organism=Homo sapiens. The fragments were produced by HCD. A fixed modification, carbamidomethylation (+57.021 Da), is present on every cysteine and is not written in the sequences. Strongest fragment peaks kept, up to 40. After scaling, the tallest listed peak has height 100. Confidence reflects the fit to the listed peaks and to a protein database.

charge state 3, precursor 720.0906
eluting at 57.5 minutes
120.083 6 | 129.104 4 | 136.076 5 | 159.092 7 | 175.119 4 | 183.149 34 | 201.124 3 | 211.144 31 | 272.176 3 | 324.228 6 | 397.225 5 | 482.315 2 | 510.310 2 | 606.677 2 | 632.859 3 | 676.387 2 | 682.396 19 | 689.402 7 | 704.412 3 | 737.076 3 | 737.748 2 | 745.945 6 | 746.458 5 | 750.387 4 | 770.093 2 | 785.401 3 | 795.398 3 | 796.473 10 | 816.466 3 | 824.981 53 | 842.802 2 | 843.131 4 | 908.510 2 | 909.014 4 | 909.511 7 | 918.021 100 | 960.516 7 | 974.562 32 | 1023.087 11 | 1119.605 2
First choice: IPIWGTLIQYIRPVFVSR
Match confidence: 99%
Modified residues: none; Elemental formula: C105H164N26O23; Matched intensity: 87%; Backbone bonds with an ion: 10 of 17; Protein: Lysophosphatidylcholine acyltransferase 1 (LPCAT1, Q8NF37); Position in protein: 160-177; Species: Homo sapiens; Neutral mass: 2157.250 Da; Residues the ladder does not order: Q9-R12, P13-S17
Ion assignments: 175.119 y1, 704.412 y6, 632.859 y10(2+), 689.402 y11(2+), 745.945 y12(2+), 796.473 y13(2+), 824.981 y14(2+), 918.021 y15(2+), 974.562 y16(2+), 1023.087 y17(2+), 682.396 y17(3+), 211.144 b2, 324.228 b3, 510.310 b4, 816.466 y14-17(2+), 909.014 y15-18(2+), 909.511 y15-17(2+), 183.149 a2, 482.315 a4, 397.225 internal PIW, 120.083 imm. F, 136.076 imm. Y, 159.092 imm. W